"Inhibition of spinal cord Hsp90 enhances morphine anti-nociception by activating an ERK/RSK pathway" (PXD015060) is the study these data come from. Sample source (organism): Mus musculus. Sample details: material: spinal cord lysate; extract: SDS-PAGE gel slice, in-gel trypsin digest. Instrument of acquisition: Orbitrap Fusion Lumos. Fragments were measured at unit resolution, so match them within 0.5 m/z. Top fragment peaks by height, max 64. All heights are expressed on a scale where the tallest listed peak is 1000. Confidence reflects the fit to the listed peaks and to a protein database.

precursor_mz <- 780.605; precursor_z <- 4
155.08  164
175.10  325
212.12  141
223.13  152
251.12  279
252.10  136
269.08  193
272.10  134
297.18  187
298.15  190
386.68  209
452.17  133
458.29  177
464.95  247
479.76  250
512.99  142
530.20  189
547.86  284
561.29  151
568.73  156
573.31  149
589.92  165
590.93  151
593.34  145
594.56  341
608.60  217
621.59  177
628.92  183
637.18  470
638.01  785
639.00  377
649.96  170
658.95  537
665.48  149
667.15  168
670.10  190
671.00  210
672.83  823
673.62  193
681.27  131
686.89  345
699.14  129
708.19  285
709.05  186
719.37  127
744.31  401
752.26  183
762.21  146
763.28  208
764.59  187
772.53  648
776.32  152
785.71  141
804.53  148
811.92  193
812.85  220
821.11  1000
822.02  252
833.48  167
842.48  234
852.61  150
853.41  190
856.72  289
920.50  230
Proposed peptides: no reliable match